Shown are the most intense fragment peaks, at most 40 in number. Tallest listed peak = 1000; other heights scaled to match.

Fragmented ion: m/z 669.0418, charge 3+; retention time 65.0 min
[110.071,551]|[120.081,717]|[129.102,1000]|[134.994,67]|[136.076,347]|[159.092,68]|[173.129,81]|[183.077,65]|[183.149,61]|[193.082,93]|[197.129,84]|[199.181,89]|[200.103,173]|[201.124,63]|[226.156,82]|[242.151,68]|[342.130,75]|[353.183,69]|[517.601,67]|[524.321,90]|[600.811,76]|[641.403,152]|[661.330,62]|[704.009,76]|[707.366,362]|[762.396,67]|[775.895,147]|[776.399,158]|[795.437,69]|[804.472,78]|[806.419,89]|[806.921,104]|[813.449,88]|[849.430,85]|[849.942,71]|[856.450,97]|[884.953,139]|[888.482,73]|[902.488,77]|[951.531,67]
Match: AQVAKESVLQFYPKANIV
Confidence in the match: high
Formula: C93H149N23O26
Matched intensity: 32%
Neutral mass: 2004.104 Da
Residues whose order the peaks leave open: A1-Q2, V3-V8, L9-Q10, P13-K14, A15-V18
Interpreted peaks:
120.08  imm(F)
136.08  imm(Y)
183.08  b2-NH3
200.10  b2
353.18  b4-NH3
524.32  internal PKANI
641.40  y6
795.44  b14 2+
804.47  y7
813.45  b8
951.53  y8

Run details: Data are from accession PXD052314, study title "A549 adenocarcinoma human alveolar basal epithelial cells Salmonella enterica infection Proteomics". Organisms in this study: Escherichia coli and Homo sapiens. Recorded for this sample: strain: A549; material: cells. No protease digestion was performed before the peptides were measured. The instrument was Orbitrap Exploris 480, and the fragmentation method was HCD.